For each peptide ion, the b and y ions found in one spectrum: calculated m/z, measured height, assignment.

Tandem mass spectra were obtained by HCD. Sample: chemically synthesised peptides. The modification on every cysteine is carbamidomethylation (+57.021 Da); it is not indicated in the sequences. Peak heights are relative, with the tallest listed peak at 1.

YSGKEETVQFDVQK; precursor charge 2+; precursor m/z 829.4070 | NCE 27
	704.359; 1.00 [y12++]
	1222.595; 0.97 [y10]
	747.875; 0.70 [y13++]
	764.394; 0.66 [y6]
	1093.552; 0.64 [y9]
	964.510; 0.60 [y8]
	374.240; 0.55 [y3]
	894.420; 0.48 [b8]
	636.335; 0.48 [y5]
	1284.574; 0.44 [b11]
	275.171; 0.43 [y2]
	863.462; 0.42 [y7]
	565.262; 0.41 [b5]
	694.304; 0.39 [b6]
	489.267; 0.35 [y4]
	675.849; 0.31 [y11++]
	1383.643; 0.30 [b12]
	436.219; 0.27 [b4]
	1022.479; 0.25 [b9]
	147.113; 0.24 [y1]
	642.791; 0.24 [b11++]
	795.352; 0.24 [b7]
	1169.547; 0.14 [b10]
	1511.701; 0.13 [b13]
	251.103; 0.11 [b2]
	1407.711; 0.11 [y12]
	756.354; 0.06 [b13++]
	692.325; 0.05 [b12++]
	1350.690; 0.04 [y11]
	511.743; 0.03 [b9++]
	1494.743; 0.03 [y13]
	308.124; 0.02 [b3]
	585.277; 0.02 [b10++]

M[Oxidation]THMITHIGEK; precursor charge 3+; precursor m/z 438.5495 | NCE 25
	533.279; 1.00 [y9++]
	446.261; 0.63 [y4]
	333.177; 0.49 [y3]
	434.694; 0.42 [b7++]
	584.268; 0.38 [b10++]
	147.113; 0.37 [y1]
	292.164; 0.28 [y5++]
	464.750; 0.28 [y8++]
	583.803; 0.24 [y10++]
	249.090; 0.22 [b2]
	583.320; 0.21 [y5]
	684.367; 0.20 [y6]
	630.274; 0.16 [b5]
	731.321; 0.15 [b6]
	342.687; 0.15 [y6++]
	519.747; 0.11 [b9++]
	868.380; 0.09 [b7]
	797.452; 0.09 [y7]
	517.190; 0.07 [b4]
	491.236; 0.07 [b8++]
	386.149; 0.06 [b3]
	366.164; 0.05 [b6++]
	928.492; 0.04 [y8]

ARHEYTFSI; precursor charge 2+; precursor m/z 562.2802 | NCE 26
	496.733; 1.00 [b8++]
	219.134; 0.92 [y2]
	905.426; 0.82 [b7]
	758.358; 0.59 [b6]
	453.217; 0.49 [b7++]
	379.683; 0.43 [b6++]
	657.310; 0.36 [b5]
	992.458; 0.24 [b8]
	494.247; 0.22 [b4]
	132.102; 0.20 [y1]
	759.356; 0.18 [y6]
	366.202; 0.16 [y3]
	329.159; 0.12 [b5++]
	365.204; 0.07 [b3]
	228.146; 0.05 [b2]
	467.250; 0.05 [y4]
	896.415; 0.04 [y7]
	630.313; 0.03 [y5]
	110.071; 0.01 [immonium H]
	526.762; 0.01 [y8++]
	247.627; 0.01 [b4++]

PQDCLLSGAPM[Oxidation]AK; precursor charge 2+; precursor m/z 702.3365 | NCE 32
	462.238; 1.00 [y4]
	677.329; 0.69 [y7]
	226.119; 0.66 [b2]
	341.146; 0.60 [b3]
	790.413; 0.47 [y8]
	1178.554; 0.41 [y11]
	501.176; 0.31 [b4]
	590.297; 0.29 [y6]
	614.260; 0.25 [b5]
	903.497; 0.16 [y9]
	218.150; 0.15 [y2]
	942.435; 0.15 [b9]
	1063.527; 0.14 [y10]
	727.344; 0.13 [b6]
	533.275; 0.11 [y5]
	147.113; 0.08 [y1]
	814.376; 0.06 [b7]
	1306.613; 0.06 [y12]
	871.398; 0.05 [b8]
	365.185; 0.05 [y3]
	653.810; 0.02 [y12++]

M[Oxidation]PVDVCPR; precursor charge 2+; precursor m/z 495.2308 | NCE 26
	646.298; 1.00 [y5]
	745.366; 0.80 [y6]
	432.202; 0.71 [y3]
	842.419; 0.52 [y7]
	421.713; 0.52 [y7++]
	531.271; 0.34 [y4]
	344.164; 0.32 [b3]
	272.172; 0.30 [y2]
	245.095; 0.26 [b2]
	175.119; 0.18 [y1]
	459.191; 0.10 [b4]
	558.259; 0.07 [b5]
	373.187; 0.04 [y6++]
	323.652; 0.02 [y5++]

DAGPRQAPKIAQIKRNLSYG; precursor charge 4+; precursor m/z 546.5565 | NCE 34
	649.041; 1.00 [b18+++]
	696.342; 0.48 [b7]
	239.103; 0.47 [y2]
	517.791; 0.35 [b10++]
	187.071; 0.25 [b2]
	666.385; 0.21 [y18+++]
	492.288; 0.16 [b14+++]
	620.031; 0.16 [b17+++]
	582.336; 0.16 [b16+++]
	744.438; 0.13 [y13++]
	553.309; 0.13 [b11++]
	631.864; 0.11 [y11++]
	921.490; 0.11 [b9]
	625.305; 0.11 [b6]
	709.363; 0.09 [y6]
	617.339; 0.09 [b12++]
	348.675; 0.09 [b7++]
	475.775; 0.08 [y8++]
	575.322; 0.08 [y10++]
	837.458; 0.08 [y7]
	461.249; 0.07 [b9++]
	647.378; 0.07 [y17+++]
	496.628; 0.07 [y13+++]
	695.912; 0.07 [y12++]
	703.396; 0.06 [b19+++]
	690.064; 0.06 [y19+++]
	397.201; 0.05 [b8++]
	313.156; 0.04 [b6++]
	244.093; 0.04 [b3]
	615.027; 0.04 [y16+++]
	950.542; 0.04 [y8]
	326.135; 0.03 [y3]
	539.804; 0.03 [y9++]
	1149.637; 0.03 [y10]
	1034.574; 0.03 [b10]
	1034.592; 0.03 [y19++]
	544.322; 0.03 [b15+++]
	497.247; 0.03 [b5]
	673.881; 0.02 [b13++]

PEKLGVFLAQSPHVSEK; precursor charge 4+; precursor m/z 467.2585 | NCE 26
	491.751; 1.00 [y9++]
	548.293; 0.50 [y10++]
	312.689; 0.26 [b6++]
	414.887; 0.25 [y11+++]
	456.233; 0.23 [y8++]
	386.224; 0.22 [b7++]
	783.400; 0.21 [y7]
	621.828; 0.21 [y11++]
	696.367; 0.19 [y6]
	147.113; 0.18 [y1]
	442.766; 0.18 [b8++]
	363.187; 0.17 [y3]
	365.865; 0.15 [y10+++]
	624.372; 0.15 [b6]
	462.256; 0.14 [y4]
	348.687; 0.14 [y6++]
	590.325; 0.13 [y16+++]
	355.198; 0.10 [b3]
	227.103; 0.10 [b2]
	392.203; 0.09 [y7++]
	468.926; 0.09 [b13+++]
	982.495; 0.08 [y9]
	478.284; 0.08 [b9++]
	771.440; 0.08 [b7]
	573.974; 0.08 [b16+++]
	468.282; 0.07 [b4]
	599.315; 0.07 [y5]
	547.310; 0.07 [y15+++]
	525.303; 0.06 [b5]
	911.458; 0.06 [y8]
	542.313; 0.05 [b10++]
	300.161; 0.04 [y5++]
	501.949; 0.03 [b14+++]
	328.170; 0.03 [y9+++]
	530.959; 0.03 [b15+++]
	276.155; 0.02 [y2]
	699.872; 0.02 [y13++]
	756.414; 0.02 [y14++]
	585.830; 0.01 [b11++]
	884.524; 0.01 [b8]
	634.356; 0.01 [b12++]
	702.885; 0.01 [b13++]
	955.561; 0.01 [b9]
	1095.579; 0.01 [y10]
	263.155; 0.01 [b5++]

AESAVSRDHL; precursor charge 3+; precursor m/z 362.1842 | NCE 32
	627.321; 1.00 [y5]
	726.389; 0.76 [y6]
	363.698; 0.29 [y6++]
	201.087; 0.27 [b2]
	797.426; 0.26 [y7]
	442.733; 0.20 [y8++]
	269.161; 0.18 [y2]
	399.217; 0.16 [y7++]
	132.102; 0.14 [y1]
	540.289; 0.09 [y4]
	384.188; 0.07 [y3]
	314.164; 0.07 [y5++]
	288.119; 0.05 [b3]
	884.458; 0.04 [y8]

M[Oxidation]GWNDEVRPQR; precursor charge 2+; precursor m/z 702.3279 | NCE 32
	392.725; 1.00 [y6++]
	400.230; 0.75 [y3]
	175.119; 0.69 [y1]
	328.204; 0.33 [y5++]
	628.810; 0.24 [y10++]
	655.400; 0.23 [y5]
	784.442; 0.20 [y6]
	205.064; 0.15 [b2]
	391.143; 0.14 [b3]
	600.299; 0.14 [y9++]
	620.213; 0.09 [b5]
	450.238; 0.09 [y7++]
	1004.425; 0.08 [b8]
	1229.537; 0.07 [b10]
	507.260; 0.06 [y8++]
	556.331; 0.06 [y4]